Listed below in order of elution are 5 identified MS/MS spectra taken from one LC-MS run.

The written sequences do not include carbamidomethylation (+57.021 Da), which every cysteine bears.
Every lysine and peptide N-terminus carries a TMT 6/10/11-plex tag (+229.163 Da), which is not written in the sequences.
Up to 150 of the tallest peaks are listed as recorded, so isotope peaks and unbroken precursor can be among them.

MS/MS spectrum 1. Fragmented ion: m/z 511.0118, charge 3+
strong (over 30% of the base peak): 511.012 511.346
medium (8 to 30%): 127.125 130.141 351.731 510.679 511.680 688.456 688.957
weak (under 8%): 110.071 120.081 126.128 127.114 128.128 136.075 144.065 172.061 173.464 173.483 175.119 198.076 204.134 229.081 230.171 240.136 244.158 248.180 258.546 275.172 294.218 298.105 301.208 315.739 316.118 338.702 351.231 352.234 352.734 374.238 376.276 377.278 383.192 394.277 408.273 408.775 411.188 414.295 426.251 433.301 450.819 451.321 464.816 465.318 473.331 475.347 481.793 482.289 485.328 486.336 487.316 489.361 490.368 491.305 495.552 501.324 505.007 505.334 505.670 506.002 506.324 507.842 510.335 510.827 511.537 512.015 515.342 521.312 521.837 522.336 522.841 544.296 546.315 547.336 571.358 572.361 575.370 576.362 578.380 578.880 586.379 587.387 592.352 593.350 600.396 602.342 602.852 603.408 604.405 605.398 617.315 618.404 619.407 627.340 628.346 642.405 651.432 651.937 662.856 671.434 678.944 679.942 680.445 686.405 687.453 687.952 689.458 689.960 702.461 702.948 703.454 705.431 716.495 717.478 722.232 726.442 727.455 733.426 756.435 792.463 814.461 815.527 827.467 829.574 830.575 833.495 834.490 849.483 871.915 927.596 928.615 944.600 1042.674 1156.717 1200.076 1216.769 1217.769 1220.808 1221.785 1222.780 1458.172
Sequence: KDLINIK (confidence 99%)
Explained intensity: 67% | Residues the ladder does not order: none
Assigned peaks: 376.276: y1, 489.361: y2, 603.408: y3, 716.495: y4, 829.574: y5, 944.600: y6, 294.218: b1^2+, 702.461: b2, 351.731: b2^2+, 408.273: b3^2+, 464.816: b4^2+, 1042.674: b5, 521.837: b5^2+, 578.380: b6^2+, 586.379: y3-17, 505.007: parent-18^3+, 505.334: parent-17^3+, 511.012: parent^3+, 230.171: tag ion, 126.128: tag reporter, 127.125: tag reporter, 128.128: tag reporter, 130.141: tag reporter, 352.234: b2^2+ 13C, 352.734: b2^2+ 13C2, 377.278: y1 13C, 408.775: b3^2+ 13C, 465.318: b4^2+ 13C, 490.368: y2 13C, 505.670: parent-17^3+ 13C, 506.002: parent-17^3+ 13C2, 511.346: parent^3+ 13C, 511.680: parent^3+ 13C2, 512.015: parent^3+ 13C3, 522.336: b5^2+ 13C, 522.841: b5^2+ 13C2, 578.880: b6^2+ 13C, 830.575: y5 13C

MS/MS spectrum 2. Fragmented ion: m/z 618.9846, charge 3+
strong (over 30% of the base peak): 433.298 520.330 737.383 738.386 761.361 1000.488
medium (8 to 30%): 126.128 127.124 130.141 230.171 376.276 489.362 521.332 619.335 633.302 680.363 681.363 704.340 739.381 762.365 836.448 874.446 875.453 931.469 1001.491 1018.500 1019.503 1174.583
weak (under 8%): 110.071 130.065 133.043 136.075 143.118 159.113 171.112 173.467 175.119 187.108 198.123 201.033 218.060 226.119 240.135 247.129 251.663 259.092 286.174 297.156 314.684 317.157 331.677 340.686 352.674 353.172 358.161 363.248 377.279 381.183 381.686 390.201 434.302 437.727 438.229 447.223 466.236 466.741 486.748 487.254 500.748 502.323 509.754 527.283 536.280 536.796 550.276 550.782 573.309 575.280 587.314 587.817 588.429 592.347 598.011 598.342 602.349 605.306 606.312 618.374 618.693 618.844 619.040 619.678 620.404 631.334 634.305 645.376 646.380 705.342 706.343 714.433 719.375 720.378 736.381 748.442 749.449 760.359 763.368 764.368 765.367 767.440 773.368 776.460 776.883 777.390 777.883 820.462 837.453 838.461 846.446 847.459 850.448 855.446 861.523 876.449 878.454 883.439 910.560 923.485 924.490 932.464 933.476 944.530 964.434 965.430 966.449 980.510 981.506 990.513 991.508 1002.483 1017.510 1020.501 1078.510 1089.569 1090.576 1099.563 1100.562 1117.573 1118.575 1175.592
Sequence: CGWAGLGSVGCSGK with an M+1 precursor (confidence 99%)
Explained intensity: 73% | Protein's organism: Chlamydomonas reinhardtii | Residues the ladder does not order: none
Assigned peaks: 376.276: y1, 433.298: y2, 520.330: y3, 680.363: y4, 340.686: y4^2+, 737.383: y5, 836.448: y6, 923.485: y7, 980.510: y8, 390.201: b1, 447.223: b2, 633.302: b3, 704.340: b4, 761.361: b5, 874.446: b6, 931.469: b7, 1018.500: b8, 1117.573: b9, 1174.583: b10, 502.323: y3-18, 251.663: y3-18^2+, 331.677: y4-18^2+, 719.375: y5-18, 1000.488: b8-18, 1099.563: b9-18, 605.306: a3, 846.446: a6, 1089.569: a9, 143.118: internal GL-28, 159.113: internal SV-28, 171.112: internal GL, 187.108: internal SV, 218.060: internal GC, 133.043: C(cam) immonium, 230.171: tag ion, 126.128: tag reporter, 127.124: tag reporter, 130.141: tag reporter, 377.279: y1 13C, 434.302: y2 13C, 521.332: y3 13C, 606.312: a3 13C, 634.305: b3 13C, 681.363: y4 13C, 705.342: b4 13C, 706.343: b4 13C2, 720.378: y5-18 13C, 738.386: y5 13C, 762.365: b5 13C, 763.368: b5 13C2, 764.368: b5 13C3, 837.453: y6 13C, 838.461: y6 13C2, 875.453: b6 13C, 876.449: b6 13C2, 924.490: y7 13C, 981.506: y8 13C, 1001.491: b8-18 13C, 1019.503: b8 13C, 1020.501: b8 13C2, 1090.576: a9 13C, 1100.562: b9-18 13C, 1118.575: b9 13C, 1175.592: b10 13C

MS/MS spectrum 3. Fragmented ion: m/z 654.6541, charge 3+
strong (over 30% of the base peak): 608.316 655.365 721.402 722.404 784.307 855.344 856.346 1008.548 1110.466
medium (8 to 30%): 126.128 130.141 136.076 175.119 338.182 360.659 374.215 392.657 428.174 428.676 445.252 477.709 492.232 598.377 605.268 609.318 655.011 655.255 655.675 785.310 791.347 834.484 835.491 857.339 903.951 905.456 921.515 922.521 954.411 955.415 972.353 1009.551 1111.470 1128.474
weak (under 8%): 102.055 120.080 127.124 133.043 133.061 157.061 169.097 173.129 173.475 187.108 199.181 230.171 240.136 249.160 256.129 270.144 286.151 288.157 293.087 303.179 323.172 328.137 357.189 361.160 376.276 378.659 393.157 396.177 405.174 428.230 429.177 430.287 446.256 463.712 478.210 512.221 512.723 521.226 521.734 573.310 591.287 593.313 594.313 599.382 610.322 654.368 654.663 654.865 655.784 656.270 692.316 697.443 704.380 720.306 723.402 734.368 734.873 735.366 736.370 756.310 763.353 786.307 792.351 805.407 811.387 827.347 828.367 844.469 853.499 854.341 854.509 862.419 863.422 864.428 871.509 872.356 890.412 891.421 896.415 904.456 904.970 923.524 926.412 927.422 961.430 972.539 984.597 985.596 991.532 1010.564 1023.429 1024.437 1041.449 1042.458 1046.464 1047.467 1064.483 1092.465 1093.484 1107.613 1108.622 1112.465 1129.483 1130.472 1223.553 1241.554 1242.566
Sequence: DM[Oxidation]M[Dioxidation]EAVSSIIYAAQR (confidence 90%)
Explained intensity: 64% | Protein's organism: Chlamydomonas reinhardtii | Residues the ladder does not order: D1-M2, M3-E4
Assigned peaks: 175.119: y1, 303.179: y2, 374.215: y3, 445.252: y4, 608.316: y5, 721.402: y6, 834.484: y7, 921.515: y8, 1008.548: y9, 1107.613: y10, 492.232: b2, 784.307: b4, 855.344: b5, 954.411: b6, 1041.449: b7, 1128.474: b8, 1241.554: b9, 286.151: y2-17, 357.189: y3-17, 428.230: y4-17, 591.287: y5-17, 704.380: y6-17, 720.306: b4-64, 791.347: b5-64, 890.412: b6-64, 1023.429: b7-18, 1064.483: b8-64, 1110.466: b8-18, 1223.553: b9-18, 756.310: a4, 827.347: a5, 926.412: a6, 169.097: internal VS-18, 187.108: internal VS, 270.144: internal SSI-18, 288.157: internal SSI, 102.055: E immonium, 136.076: Y immonium, 230.171: tag ion, 126.128: tag reporter, 127.124: tag reporter, 130.141: tag reporter, 446.256: y4 13C, 609.318: y5 13C, 610.322: y5 13C2, 722.404: y6 13C, 723.402: y6 13C2, 785.310: b4 13C, 786.307: b4 13C2, 792.351: b5-64 13C, 835.491: y7 13C, 856.346: b5 13C, 891.421: b6-64 13C, 922.521: y8 13C, 923.524: y8 13C2, 927.422: a6 13C, 955.415: b6 13C, 1009.551: y9 13C, 1024.437: b7-18 13C, 1042.458: b7 13C, 1108.622: y10 13C, 1111.470: b8-18 13C, 1112.465: b8-18 13C2, 1129.483: b8 13C, 1242.566: b9 13C

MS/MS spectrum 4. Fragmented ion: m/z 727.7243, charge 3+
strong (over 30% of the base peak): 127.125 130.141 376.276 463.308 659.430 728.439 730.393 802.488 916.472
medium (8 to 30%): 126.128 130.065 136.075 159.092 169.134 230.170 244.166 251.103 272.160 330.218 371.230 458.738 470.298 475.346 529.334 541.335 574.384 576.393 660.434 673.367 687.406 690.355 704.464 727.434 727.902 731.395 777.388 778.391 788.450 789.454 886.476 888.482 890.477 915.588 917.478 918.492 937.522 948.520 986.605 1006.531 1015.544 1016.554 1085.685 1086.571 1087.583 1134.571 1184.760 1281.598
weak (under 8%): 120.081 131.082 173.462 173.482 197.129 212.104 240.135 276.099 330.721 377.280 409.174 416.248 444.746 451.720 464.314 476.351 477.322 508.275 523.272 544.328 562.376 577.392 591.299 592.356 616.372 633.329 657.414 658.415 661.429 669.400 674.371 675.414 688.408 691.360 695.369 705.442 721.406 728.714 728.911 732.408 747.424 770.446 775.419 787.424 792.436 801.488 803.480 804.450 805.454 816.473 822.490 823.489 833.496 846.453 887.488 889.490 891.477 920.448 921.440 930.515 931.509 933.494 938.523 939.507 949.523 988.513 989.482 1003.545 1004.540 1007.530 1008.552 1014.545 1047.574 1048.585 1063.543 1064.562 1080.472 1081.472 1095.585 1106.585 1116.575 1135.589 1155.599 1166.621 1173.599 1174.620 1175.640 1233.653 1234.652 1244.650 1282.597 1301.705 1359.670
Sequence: NSIEGWVASAN[Deamidated]YPVSK (confidence 99%)
Explained intensity: 42% | Protein's organism: Chlamydomonas reinhardtii | Residues the ladder does not order: N1-I3
Assigned peaks: 376.276: y1, 463.308: y2, 562.376: y3, 659.430: y4, 330.218: y4^2+, 822.490: y5, 937.522: y6, 1008.552: y7, 1095.585: y8, 1166.621: y9, 544.328: b3, 673.367: b4, 730.393: b5, 916.472: b6, 1015.544: b7, 1086.571: b8, 1173.599: b9, 1244.650: b10, 1359.670: b11, 805.454: y5-17, 1155.599: b9-18, 888.482: a6, 136.075: Y immonium, 159.092: W immonium, 230.170: tag ion, 126.128: tag reporter, 127.125: tag reporter, 130.141: tag reporter, 330.721: y4^2+ 13C, 377.280: y1 13C, 464.314: y2 13C, 660.434: y4 13C, 674.371: b4 13C, 731.395: b5 13C, 823.489: y5 13C, 889.490: a6 13C, 917.478: b6 13C, 938.523: y6 13C, 1016.554: b7 13C, 1087.583: b8 13C

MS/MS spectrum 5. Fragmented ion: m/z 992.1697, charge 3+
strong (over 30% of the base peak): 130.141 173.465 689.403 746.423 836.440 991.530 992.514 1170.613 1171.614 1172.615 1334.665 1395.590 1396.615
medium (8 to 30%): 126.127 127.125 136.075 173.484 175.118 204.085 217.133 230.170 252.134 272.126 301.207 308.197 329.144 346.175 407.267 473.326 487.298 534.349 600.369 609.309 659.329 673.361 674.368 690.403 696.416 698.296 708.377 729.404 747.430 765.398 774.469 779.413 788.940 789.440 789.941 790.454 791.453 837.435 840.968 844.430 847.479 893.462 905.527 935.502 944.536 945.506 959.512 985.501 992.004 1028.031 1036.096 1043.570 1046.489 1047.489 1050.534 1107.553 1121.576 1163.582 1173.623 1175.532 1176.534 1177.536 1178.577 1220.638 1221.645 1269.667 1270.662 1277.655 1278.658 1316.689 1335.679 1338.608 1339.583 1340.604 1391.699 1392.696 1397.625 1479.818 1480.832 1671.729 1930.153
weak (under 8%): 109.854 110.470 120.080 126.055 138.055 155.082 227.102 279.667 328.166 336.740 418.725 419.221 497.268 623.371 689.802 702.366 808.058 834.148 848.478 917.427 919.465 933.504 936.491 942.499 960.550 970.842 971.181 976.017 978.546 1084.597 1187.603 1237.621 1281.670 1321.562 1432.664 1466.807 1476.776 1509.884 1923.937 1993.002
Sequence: LQEEDSDEYGPPIVPETAVADAIQR with an M+3 precursor (confidence 99%)
Explained intensity: 36% | Protein's organism: Chlamydomonas reinhardtii | Residues the ladder does not order: L1-E4, S6-D7, P12-I13, P15-E16, T17-V19, A20-D21, A22-Q24
Assigned peaks: 175.118: y1, 487.298: y4, 673.361: y6, 944.536: y9, 1170.613: y11, 1269.667: y12, 1479.818: y14, 788.940: y15^2+, 729.404: b4, 844.430: b5, 1046.489: b7, 1175.532: b8, 1338.608: b9, 1395.590: b10, 1321.562: b9-17, 985.501: parent-17^3+, 252.134: internal GPP, 308.197: internal PPI, 407.267: internal PPIV, 136.075: Y immonium, 230.170: tag ion, 126.127: tag reporter, 127.125: tag reporter, 130.141: tag reporter, 674.368: y6 13C, 789.440: y15^2+ 13C, 789.941: y15^2+ 13C2, 1047.489: b7 13C, 1171.614: y11 13C, 1172.615: y11 13C2, 1173.623: y11 13C3, 1176.534: b8 13C, 1177.536: b8 13C2, 1270.662: y12 13C, 1480.832: y14 13C

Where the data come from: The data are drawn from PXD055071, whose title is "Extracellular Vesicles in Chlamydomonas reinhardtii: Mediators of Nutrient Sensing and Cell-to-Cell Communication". The biological source of the sample is Chlamydomonas reinhardtii. The study examines extracellular vesicles released by the green microalga Chlamydomonas reinhardtii at different growth stages and under nitrogen depletion. EV proteomes were compared across logarithmic growth, nitrogen depletion and plateau (stationary) stage cultures, each in triplicate. Cells grown in TAP or nitrogen-free TAP under continuous light at 25 °C; extracellular vesicles isolated from culture medium and proteins analysed by LC-MS/MS on an Orbitrap Fusion. Sample details: material: extracellular vesicles from culture medium. The enzyme used for digestion was trypsin. Fragmentation was carried out by HCD, with Orbitrap Fusion as the instrument.